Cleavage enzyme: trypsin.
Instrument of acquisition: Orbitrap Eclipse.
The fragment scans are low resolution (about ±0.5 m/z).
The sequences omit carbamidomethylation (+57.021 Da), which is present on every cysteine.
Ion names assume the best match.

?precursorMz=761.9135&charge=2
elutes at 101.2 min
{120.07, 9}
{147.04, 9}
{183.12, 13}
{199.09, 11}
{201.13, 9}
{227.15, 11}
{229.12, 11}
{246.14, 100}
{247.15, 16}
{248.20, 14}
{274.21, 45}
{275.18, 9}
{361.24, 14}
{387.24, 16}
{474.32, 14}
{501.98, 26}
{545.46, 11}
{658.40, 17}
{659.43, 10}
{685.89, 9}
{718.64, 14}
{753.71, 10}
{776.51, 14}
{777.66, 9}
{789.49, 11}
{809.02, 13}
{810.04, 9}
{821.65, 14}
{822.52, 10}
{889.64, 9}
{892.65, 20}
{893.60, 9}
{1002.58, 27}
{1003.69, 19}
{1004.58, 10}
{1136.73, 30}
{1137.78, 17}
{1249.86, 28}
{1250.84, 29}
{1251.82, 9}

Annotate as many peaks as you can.
mz,ion
147.04,y1
246.14,a2
274.21,b2
361.24,y3
387.24,b3
474.32,y4
545.46,y5
658.40,y6
659.43,y6 iso1
821.65,y7
822.52,y7 iso1
892.65,y8
893.60,y8 iso1
1136.73,y10
1137.78,y10 iso1
1249.86,y11

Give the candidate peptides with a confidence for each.
CLLDEAYLALLTK (secure)

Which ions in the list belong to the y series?
y1, y3, y4, y5, y6, y7, y8, y10 and y11.